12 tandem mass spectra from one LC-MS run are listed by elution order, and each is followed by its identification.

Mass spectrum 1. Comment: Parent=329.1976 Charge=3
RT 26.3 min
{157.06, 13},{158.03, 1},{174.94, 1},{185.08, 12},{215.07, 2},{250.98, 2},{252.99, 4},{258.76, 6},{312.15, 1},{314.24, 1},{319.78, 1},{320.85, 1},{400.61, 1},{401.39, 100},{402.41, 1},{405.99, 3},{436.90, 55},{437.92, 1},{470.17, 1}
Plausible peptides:
- LAGVEVNRK (90%)
Intensity explained: 90%; Bond coverage: 3 of 8; Source protein: Large ribosomal subunit protein bL20 (rplT, A0A7V9Z4F7); Protein's organism: Thermaerobacillus caldiproteolyticus
Identified fragments: y4^2+ = 258.76; y7^2+ = 401.39; y8^2+ = 436.90; b2 = 185.08; a2 = 157.06

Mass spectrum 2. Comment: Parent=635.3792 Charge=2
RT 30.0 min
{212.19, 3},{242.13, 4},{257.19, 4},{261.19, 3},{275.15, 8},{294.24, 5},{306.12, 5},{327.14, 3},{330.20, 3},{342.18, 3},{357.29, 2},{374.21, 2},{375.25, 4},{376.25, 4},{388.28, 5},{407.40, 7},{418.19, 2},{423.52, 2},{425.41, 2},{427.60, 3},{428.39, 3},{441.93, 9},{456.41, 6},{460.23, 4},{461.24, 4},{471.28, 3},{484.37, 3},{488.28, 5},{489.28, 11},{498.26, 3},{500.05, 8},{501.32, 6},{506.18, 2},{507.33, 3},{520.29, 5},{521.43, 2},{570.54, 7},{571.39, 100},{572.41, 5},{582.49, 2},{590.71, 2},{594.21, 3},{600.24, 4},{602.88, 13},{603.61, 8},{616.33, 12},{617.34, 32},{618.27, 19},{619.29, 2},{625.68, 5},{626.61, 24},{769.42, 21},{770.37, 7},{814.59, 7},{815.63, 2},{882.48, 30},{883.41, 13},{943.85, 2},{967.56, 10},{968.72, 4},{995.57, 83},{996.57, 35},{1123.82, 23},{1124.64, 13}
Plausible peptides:
- LGREPSEIIKK (95%)
Intensity explained: 49%; Bond coverage: 6 of 10; Source protein: Translation initiation factor IF-2 (infB, A0A7V9Z4N4); Protein's organism: Thermaerobacillus caldiproteolyticus
Identified fragments: y2 = 275.15; y3 = 388.28; y4 = 501.32; y7 = 814.59; b3 = 327.14; b4 = 456.41; b7 = 769.42; b8 = 882.48; b8^2+ = 441.93; b9 = 995.57; b10 = 1123.82; y2-H2O = 257.19; y4-NH3 = 484.37; a4 = 428.39; a9 = 967.56; prec-H2O^2+ = 626.61; b7 M+1 = 770.37; y7 M+1 = 815.63; b8 M+1 = 883.41; b9 M+1 = 996.57; b10 M+1 = 1124.64

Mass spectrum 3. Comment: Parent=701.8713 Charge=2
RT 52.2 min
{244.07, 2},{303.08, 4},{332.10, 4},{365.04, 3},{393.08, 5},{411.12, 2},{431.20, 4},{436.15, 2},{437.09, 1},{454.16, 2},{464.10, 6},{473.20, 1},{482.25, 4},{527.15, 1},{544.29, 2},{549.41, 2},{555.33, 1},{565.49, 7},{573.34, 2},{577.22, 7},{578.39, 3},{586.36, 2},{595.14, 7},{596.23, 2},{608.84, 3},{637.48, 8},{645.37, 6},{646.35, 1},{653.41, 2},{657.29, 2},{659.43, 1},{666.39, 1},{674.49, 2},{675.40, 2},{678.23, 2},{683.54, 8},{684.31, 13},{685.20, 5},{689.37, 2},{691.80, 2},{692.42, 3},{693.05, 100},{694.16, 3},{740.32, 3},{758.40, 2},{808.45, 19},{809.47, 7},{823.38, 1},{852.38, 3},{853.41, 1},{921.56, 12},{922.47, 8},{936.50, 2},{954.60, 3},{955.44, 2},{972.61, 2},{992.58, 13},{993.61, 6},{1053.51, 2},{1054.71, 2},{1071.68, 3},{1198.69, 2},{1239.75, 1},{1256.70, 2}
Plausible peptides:
- EGSHAIYTIVGQK (99%)
Intensity explained: 74%; Bond coverage: 9 of 12; Source protein: Coproheme decarboxylase (chdC, A0A7W0BZF9); Protein's organism: Thermaerobacillus caldiproteolyticus
Identified fragments: y3 = 332.10; y4 = 431.20; y6 = 645.37; y7 = 808.45; y8 = 921.56; y9 = 992.58; y10^2+ = 565.49; y11^2+ = 608.84; y12^2+ = 637.48; b4 = 411.12; b5 = 482.25; b6 = 595.14; b10 = 1071.68; b4-H2O = 393.08; b5-H2O = 464.10; b6-H2O = 577.22; b7-H2O = 740.32; b9-H2O = 954.60; b10-H2O = 1053.51; prec-H2O^2+ = 693.05; b6-H2O M+1 = 578.39; b6 M+1 = 596.23; y6 M+1 = 646.35; y7 M+1 = 809.47; y8 M+1 = 922.47; b9-H2O M+1 = 955.44; y9 M+1 = 993.61; b10-H2O M+1 = 1054.71

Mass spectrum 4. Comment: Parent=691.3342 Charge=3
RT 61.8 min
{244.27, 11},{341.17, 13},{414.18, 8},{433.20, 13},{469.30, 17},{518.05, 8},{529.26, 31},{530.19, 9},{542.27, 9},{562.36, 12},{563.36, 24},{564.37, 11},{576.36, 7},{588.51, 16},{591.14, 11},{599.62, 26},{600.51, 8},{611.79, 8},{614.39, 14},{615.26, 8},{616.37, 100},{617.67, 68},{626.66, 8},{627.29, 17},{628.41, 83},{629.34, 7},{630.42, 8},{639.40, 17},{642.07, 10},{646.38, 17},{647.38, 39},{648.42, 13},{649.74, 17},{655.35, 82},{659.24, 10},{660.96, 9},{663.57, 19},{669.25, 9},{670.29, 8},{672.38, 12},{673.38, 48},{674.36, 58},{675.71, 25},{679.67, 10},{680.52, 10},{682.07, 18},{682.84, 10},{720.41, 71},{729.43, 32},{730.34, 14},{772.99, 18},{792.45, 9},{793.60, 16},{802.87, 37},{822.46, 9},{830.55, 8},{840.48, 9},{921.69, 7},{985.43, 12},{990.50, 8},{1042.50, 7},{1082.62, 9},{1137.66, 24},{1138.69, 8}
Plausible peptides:
- VIQQPNC(cam)LEC(cam)TISPNGNK (99%)
Intensity explained: 22%; Bond coverage: 9 of 17; Source protein: Spore coat protein E (HNR31_003393, A0A7V9Z9J1); Protein's organism: Thermaerobacillus caldiproteolyticus
Identified fragments: y5 = 529.26; y6 = 616.37; y7 = 729.43; y8 = 830.55; y9 = 990.50; b3 = 341.17; b4 = 469.30; b6 = 680.52; b7 = 840.48; b9 = 1082.62; b11^2+ = 672.38; y4-H2O = 414.18; b7-H2O = 822.46; y5 M+1 = 530.19; y7 M+1 = 730.34

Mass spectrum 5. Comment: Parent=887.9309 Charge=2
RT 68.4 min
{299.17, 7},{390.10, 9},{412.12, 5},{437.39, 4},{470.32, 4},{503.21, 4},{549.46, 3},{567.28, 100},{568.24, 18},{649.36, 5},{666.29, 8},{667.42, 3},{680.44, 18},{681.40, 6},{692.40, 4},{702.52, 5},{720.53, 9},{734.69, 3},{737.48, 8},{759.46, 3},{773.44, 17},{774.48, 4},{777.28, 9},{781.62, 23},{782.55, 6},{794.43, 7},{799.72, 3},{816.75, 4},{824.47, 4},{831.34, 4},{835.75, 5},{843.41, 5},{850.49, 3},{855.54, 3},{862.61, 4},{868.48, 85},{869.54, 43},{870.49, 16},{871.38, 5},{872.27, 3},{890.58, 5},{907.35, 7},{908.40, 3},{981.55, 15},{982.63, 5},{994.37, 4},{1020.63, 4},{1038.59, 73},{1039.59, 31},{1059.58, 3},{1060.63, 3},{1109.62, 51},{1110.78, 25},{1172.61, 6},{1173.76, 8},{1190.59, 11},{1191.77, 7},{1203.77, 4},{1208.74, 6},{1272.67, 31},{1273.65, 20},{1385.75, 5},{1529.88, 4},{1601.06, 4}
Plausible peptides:
- NDC(cam)LYAGISTLPSHAR (99%)
Intensity explained: 81%; Bond coverage: 11 of 15; Source protein: NAD kinase (nadK, A0A7W0BZ75); Protein's organism: Thermaerobacillus caldiproteolyticus
Identified fragments: y4 = 470.32; y5 = 567.28; y6 = 680.44; y7 = 781.62; y8 = 868.48; y9 = 981.55; y10 = 1038.59; y11 = 1109.62; y12 = 1272.67; y13 = 1385.75; y14^2+ = 773.44; b3 = 390.10; b4 = 503.21; b5 = 666.29; b7 = 794.43; b8 = 907.35; b9 = 994.37; y8-H2O = 850.49; y10-H2O = 1020.63; b5-NH3 = 649.36; b7-NH3 = 777.28; b11-H2O = 1190.59; y5 M+1 = 568.24; b5 M+1 = 667.42; y6 M+1 = 681.40; y7 M+1 = 782.55; y8 M+1 = 869.54; b8 M+1 = 908.40; y9 M+1 = 982.63; y10 M+1 = 1039.59; y11 M+1 = 1110.78; b11-H2O M+1 = 1191.77; y12 M+1 = 1273.65

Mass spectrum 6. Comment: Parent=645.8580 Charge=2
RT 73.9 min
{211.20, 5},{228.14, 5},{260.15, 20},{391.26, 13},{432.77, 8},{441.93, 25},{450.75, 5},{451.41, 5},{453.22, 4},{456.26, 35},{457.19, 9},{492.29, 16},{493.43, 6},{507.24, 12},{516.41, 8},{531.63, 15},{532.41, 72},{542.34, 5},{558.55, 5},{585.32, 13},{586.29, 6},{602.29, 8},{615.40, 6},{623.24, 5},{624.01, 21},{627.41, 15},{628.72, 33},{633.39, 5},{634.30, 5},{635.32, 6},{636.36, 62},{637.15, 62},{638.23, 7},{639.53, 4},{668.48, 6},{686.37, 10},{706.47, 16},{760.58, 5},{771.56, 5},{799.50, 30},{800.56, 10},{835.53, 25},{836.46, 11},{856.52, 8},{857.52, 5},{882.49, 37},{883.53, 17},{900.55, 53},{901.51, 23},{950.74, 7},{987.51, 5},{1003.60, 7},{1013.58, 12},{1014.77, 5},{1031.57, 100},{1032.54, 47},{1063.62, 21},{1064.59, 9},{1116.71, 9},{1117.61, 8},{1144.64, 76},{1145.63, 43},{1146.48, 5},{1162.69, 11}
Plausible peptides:
- ARLDETLTMLK (99%)
Intensity explained: 70%; Bond coverage: 8 of 10; Source protein: Endoglucanase (HNR31_000514, A0A7V9Z474); Protein's organism: Thermaerobacillus caldiproteolyticus
Identified fragments: y2 = 260.15; y3 = 391.26; y4 = 492.29; y6 = 706.47; y7 = 835.53; y9 = 1063.62; y9^2+ = 532.41; b2 = 228.14; b4 = 456.26; b5 = 585.32; b6 = 686.37; b7 = 799.50; b8 = 900.55; b8^2+ = 450.75; b9 = 1031.57; b10 = 1144.64; b2-NH3 = 211.20; b6-H2O = 668.48; b8-H2O = 882.49; b9-H2O = 1013.58; a7 = 771.56; a9 = 1003.60; prec-H2O^2+ = 636.36; b4 M+1 = 457.19; y4 M+1 = 493.43; b5 M+1 = 586.29; b7 M+1 = 800.56; y7 M+1 = 836.46; b8 M+1 = 901.51; b9-H2O M+1 = 1014.77; b9 M+1 = 1032.54; y9 M+1 = 1064.59; b10 M+1 = 1145.63

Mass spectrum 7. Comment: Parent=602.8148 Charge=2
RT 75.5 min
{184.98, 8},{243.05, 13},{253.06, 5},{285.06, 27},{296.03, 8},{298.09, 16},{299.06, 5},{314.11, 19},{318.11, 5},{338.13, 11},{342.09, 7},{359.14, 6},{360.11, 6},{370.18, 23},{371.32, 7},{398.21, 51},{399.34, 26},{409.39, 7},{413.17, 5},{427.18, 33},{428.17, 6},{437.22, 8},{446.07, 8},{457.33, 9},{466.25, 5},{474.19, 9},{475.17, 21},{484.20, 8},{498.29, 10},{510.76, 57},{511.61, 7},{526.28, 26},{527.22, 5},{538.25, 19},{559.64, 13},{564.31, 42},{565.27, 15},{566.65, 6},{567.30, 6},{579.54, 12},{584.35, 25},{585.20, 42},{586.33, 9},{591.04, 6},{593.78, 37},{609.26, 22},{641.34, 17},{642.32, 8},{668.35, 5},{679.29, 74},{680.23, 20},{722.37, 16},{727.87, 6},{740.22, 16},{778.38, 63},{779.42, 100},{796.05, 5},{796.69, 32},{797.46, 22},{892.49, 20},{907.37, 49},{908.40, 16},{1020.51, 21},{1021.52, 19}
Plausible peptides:
- ALLEVDPEYR (99%)
Intensity explained: 44%; Bond coverage: 7 of 9; Source protein: Small ribosomal subunit protein uS9 (rpsI, A0A7V9ZAD0); Protein's organism: Thermaerobacillus caldiproteolyticus
Identified fragments: y2 = 338.13; y4 = 564.31; y5 = 679.29; y6 = 778.38; y7 = 907.37; y8 = 1020.51; y8^2+ = 510.76; y9^2+ = 567.30; b2 = 184.98; b3 = 298.09; b4 = 427.18; b5 = 526.28; b6 = 641.34; a5 = 498.29; prec-H2O^2+ = 593.78; b4 M+1 = 428.17; b5 M+1 = 527.22; y4 M+1 = 565.27; b6 M+1 = 642.32; y5 M+1 = 680.23; y7 M+1 = 908.40

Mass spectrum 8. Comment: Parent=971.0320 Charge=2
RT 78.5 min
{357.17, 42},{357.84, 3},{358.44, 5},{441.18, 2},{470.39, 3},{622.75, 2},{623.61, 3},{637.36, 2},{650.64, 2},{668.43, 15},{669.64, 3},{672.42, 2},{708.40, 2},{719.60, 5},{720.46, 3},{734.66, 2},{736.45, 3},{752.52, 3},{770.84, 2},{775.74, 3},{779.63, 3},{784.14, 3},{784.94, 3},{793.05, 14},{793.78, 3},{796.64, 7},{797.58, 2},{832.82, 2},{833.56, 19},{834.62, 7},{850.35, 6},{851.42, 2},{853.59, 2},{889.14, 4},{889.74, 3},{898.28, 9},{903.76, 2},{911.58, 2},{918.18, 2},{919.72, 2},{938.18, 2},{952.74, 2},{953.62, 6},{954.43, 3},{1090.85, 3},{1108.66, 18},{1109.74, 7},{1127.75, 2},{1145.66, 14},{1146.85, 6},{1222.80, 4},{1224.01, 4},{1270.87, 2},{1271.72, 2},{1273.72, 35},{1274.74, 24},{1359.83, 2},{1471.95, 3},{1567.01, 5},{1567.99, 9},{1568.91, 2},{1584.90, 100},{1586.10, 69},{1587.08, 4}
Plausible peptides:
- ILNHLQNPSQQPTIPLQ (90%)
Intensity explained: 80%; Bond coverage: 7 of 16; Source protein: Rubrerythrin family protein (HNR31_002465, A0A7V9Z7V9); Protein's organism: Thermaerobacillus caldiproteolyticus
Identified fragments: y3 = 357.17; y4 = 470.39; y6 = 668.43; y7 = 796.64; y10 = 1108.66; y11 = 1222.80; b6 = 719.60; b7 = 833.56; b10 = 1145.66; b11 = 1273.72; b13 = 1471.95; b14 = 1584.90; b14^2+ = 793.05; b16^2+ = 898.28; b10-H2O = 1127.75; b14-H2O = 1567.01; b14-NH3 = 1567.99; b6 M+1 = 720.46; y7 M+1 = 797.58; b7 M+1 = 834.62; y10 M+1 = 1109.74; b10 M+1 = 1146.85; b11 M+1 = 1274.74; b14-NH3 M+1 = 1568.91; b14 M+1 = 1586.10

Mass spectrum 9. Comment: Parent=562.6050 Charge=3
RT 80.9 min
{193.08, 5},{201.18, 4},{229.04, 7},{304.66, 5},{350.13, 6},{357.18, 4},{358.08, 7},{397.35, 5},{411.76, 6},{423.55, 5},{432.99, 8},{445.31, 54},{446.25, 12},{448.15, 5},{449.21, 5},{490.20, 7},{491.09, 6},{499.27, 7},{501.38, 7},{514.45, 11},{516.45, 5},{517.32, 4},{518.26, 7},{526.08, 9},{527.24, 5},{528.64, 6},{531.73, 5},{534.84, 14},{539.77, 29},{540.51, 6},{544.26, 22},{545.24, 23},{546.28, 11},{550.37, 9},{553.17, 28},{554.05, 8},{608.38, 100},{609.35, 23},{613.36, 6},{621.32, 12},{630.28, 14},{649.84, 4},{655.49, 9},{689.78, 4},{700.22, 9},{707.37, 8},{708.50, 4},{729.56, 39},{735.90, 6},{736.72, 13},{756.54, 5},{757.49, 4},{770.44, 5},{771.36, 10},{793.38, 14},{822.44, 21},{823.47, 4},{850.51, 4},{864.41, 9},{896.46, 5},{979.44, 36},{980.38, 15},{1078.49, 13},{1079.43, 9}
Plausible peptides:
- DLSNAEYADVYGQLK (99%)
Intensity explained: 60%; Bond coverage: 10 of 14; Source protein: Putative phosphoesterase HNR31_001748 (HNR31_001748, A0A7V9Z6H1); Protein's organism: Thermaerobacillus caldiproteolyticus
Identified fragments: y4 = 445.31; y5 = 608.38; y5^2+ = 304.66; y6 = 707.37; y7 = 822.44; y7^2+ = 411.76; y13^2+ = 729.56; b2 = 229.04; b5 = 501.38; b6 = 630.28; b7 = 793.38; b7^2+ = 397.35; b8 = 864.41; b9 = 979.44; b9^2+ = 490.20; b10 = 1078.49; b10^2+ = 539.77; b11^2+ = 621.32; b12^2+ = 649.84; b14^2+ = 770.44; a2 = 201.18; y4 M+1 = 446.25; y5 M+1 = 609.35; y6 M+1 = 708.50; y7 M+1 = 823.47; b9 M+1 = 980.38; b10 M+1 = 1079.43

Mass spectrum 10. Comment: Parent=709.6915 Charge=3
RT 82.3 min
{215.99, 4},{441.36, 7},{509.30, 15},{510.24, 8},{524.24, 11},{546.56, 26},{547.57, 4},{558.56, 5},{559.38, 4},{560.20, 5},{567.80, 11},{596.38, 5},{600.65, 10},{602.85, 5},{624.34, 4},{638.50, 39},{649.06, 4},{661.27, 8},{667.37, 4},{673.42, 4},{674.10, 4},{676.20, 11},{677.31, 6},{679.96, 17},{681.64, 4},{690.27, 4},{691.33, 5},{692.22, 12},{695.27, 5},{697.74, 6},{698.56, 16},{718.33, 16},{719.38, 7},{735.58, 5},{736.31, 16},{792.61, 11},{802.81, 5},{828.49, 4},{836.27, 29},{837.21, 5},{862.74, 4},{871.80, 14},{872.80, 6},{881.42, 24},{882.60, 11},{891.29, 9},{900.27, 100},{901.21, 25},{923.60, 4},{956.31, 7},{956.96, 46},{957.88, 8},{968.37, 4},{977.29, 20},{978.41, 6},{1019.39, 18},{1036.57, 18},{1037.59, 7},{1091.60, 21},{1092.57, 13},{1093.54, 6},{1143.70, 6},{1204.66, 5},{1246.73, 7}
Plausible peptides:
- TNLGASLHELPIYGHSFDR (99%)
Intensity explained: 61%; Bond coverage: 16 of 18; Source protein: Ribonuclease BN (tRNA processing enzyme) (HNR31_001591, A0A7V9Z694); Protein's organism: Thermaerobacillus caldiproteolyticus
Identified fragments: y4 = 524.24; y5 = 661.27; y6 = 718.33; y7 = 881.42; y7^2+ = 441.36; y9 = 1091.60; y9^2+ = 546.56; y10 = 1204.66; y10^2+ = 602.85; y11^2+ = 667.37; y12^2+ = 736.31; y13^2+ = 792.61; y14^2+ = 836.27; y15^2+ = 871.80; y16^2+ = 900.27; y16^3+ = 600.65; y17^2+ = 956.96; y18^3+ = 676.20; b2 = 215.99; b9 = 923.60; b10 = 1036.57; b11^2+ = 567.80; b12 = 1246.73; b18^2+ = 977.29; y6 M+1 = 719.38; y7 M+1 = 882.60; b10 M+1 = 1037.59; y9 M+1 = 1092.57

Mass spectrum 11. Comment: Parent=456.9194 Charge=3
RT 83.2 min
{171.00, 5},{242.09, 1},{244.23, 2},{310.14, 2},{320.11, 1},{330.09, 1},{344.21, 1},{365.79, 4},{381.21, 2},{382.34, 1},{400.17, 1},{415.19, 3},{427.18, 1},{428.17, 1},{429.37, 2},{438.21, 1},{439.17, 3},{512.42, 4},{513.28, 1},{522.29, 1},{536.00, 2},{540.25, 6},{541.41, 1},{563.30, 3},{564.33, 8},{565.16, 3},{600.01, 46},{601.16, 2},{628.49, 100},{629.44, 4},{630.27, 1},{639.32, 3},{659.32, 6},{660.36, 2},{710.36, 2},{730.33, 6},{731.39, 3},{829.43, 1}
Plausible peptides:
- IGAGGALVAFMHPK (99%)
Intensity explained: 84%; Bond coverage: 7 of 13; Source protein: Methylmalonyl-CoA/ethylmalonyl-CoA epimerase (HNR31_000122, A0A7W0BXA6); Protein's organism: Thermaerobacillus caldiproteolyticus
Identified fragments: y2 = 244.23; y5 = 659.32; y6 = 730.33; y6^2+ = 365.79; y7 = 829.43; y7^2+ = 415.19; y11^2+ = 564.33; y12^2+ = 600.01; y13^2+ = 628.49; b2 = 171.00; b7 = 540.25; b8 = 639.32; b9 = 710.36; b12^2+ = 563.30; b7 M+1 = 541.41; y5 M+1 = 660.36; y6 M+1 = 731.39

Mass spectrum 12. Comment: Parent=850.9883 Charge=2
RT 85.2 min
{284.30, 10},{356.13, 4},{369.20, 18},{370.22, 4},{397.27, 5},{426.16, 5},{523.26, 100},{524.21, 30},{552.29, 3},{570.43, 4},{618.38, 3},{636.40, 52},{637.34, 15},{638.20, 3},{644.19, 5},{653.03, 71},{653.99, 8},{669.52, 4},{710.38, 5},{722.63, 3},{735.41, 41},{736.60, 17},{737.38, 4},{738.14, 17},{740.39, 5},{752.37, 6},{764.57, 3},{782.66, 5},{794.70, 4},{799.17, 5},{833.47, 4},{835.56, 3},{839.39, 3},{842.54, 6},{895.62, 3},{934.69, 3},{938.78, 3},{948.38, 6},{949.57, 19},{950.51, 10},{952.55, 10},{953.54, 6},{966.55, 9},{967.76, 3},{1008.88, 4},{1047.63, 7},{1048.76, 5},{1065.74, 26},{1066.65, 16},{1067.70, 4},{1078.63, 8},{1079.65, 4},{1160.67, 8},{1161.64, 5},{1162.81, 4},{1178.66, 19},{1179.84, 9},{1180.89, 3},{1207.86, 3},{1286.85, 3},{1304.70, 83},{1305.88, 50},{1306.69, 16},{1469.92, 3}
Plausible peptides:
- LLGLPEETIVLPGHGR (99%)
Intensity explained: 83%; Bond coverage: 12 of 15; Source protein: Glyoxylase-like metal-dependent hydrolase (Beta-lactamase superfamily II) (HNR31_000218, A0A7V9Z3R1); Protein's organism: Thermaerobacillus caldiproteolyticus
Identified fragments: y3 = 369.20; y4 = 426.16; y5 = 523.26; y6 = 636.40; y7 = 735.41; y9 = 949.57; y10 = 1078.63; y12 = 1304.70; y12^2+ = 653.03; y14^2+ = 738.14; y15^2+ = 794.70; b3 = 284.30; b4 = 397.27; b7 = 752.37; b9 = 966.55; b10 = 1065.74; b11 = 1178.66; b14 = 1469.92; y6-H2O = 618.38; b8-H2O = 835.56; b10-H2O = 1047.63; b11-H2O = 1160.67; y3 M+1 = 370.22; y5 M+1 = 524.21; y6 M+1 = 637.34; y7 M+1 = 736.60; y9 M+1 = 950.51; b10-H2O M+1 = 1048.76; b10 M+1 = 1066.65; y10 M+1 = 1079.65; b11-H2O M+1 = 1161.64; b11 M+1 = 1179.84; y12 M+1 = 1305.88

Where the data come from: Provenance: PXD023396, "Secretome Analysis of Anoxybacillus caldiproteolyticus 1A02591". The sample is from Thermaerobacillus caldiproteolyticus. Secreted proteases of a thermophilic deep-sea hydrothermal vent bacterium were surveyed to understand its role in organic nitrogen degradation. The strain was grown in casein medium and the culture supernatant proteome was analysed in a single run. The sample: strain: 1A02591; material: culture supernatant (secretome); medium: casein medium (0.3% casein, 0.2% yeast extract, artificial seawater, pH 7.5); time: 12 h growth at 55°C; extract: TCA/acetone precipitated proteins, trypsin digest; genome: JAEILW000000000. The proteins had been digested by trypsin. Setup: LTQ Orbitrap Elite, CID. Expect fragment mass errors of up to 0.5 m/z.